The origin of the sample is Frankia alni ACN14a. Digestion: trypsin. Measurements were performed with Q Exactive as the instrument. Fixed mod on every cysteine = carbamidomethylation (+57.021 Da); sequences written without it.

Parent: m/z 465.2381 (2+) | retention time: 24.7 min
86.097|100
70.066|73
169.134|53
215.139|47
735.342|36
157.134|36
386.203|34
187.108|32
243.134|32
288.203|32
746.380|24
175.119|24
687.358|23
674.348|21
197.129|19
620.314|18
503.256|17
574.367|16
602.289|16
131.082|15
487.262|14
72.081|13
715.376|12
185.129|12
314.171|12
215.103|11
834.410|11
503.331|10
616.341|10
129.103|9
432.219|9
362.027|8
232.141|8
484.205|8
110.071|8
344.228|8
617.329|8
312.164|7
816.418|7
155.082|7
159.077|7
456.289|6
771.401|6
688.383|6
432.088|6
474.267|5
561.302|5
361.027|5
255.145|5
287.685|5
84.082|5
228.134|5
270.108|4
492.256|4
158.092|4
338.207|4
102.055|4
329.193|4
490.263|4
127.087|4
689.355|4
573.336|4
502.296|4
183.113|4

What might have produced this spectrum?
SAPGDVDLR
Probability correct: 99%
Not ruled out: none close

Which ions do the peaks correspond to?
175.119,y1 +R
288.203,y2 +L
502.296,y4 +VD
617.329,y5 +D
674.348,y6 +G
771.401,y7 +P
386.203,y7^2
159.077,b2 +SA
158.092,y1-NH3
131.082,a2
228.134,a3
270.108,internal-PGD
484.205,internal-PGDVD
70.066,imm P
72.081,imm V
86.097,imm L/I
Likely interfering peptide: IEALAAEGR (2+), giving y2 232.141, b2 243.134, b3 314.171, y4 432.219, y5 503.256, y6 616.341, y8 816.418